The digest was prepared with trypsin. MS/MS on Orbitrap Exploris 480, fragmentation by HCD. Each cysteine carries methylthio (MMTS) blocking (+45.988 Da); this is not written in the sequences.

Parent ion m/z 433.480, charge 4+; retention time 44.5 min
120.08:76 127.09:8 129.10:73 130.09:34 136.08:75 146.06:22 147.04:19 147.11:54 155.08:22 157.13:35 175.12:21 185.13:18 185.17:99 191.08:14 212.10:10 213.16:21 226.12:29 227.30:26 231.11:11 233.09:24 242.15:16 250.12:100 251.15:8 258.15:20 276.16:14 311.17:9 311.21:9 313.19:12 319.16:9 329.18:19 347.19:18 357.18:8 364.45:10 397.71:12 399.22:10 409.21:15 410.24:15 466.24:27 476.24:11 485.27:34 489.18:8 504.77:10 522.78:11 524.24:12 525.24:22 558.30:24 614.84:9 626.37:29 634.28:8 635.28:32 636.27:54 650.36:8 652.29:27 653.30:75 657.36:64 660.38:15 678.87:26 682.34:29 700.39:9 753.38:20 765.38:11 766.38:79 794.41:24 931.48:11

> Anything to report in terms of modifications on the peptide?
The answer is no.

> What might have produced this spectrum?
1) NYPGAIAIHHPNVAEK: 0.99

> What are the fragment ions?
250.12: a2+
136.08: immonium Y
129.10: y1-H2O+
657.36: y6+
147.11: y1+
485.27: y14+++
130.09: y1-NH3+
226.12: int. PGA
466.24: y8++
678.87: y13++
558.30: y10++
794.41: y7+
258.15: y2-H2O+
329.18: y6++
347.19: y3+
242.15: int. GAI
410.24: int. PGAIA
276.16: y2+
397.71: y7++
313.19: int. GAIA
522.78: y9++
931.48: y8+
614.84: y11++
311.17: int. PNV
650.36: y12++

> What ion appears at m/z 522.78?
m/z 522.78 is y9++: the last 9 residues (IHHPNVAEK), charge 2+.

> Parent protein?
Protease 1 (P15636, Achromobacter lyticus), residues 345 to 360.

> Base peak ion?
m/z 250.12 is identified as a2+, representing the first 2 residues (NY), charge 1+, minus CO.

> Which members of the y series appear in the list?
y1, y2, y3, y6, y7, y8, y9, y10, y11, y12, y13 and y14.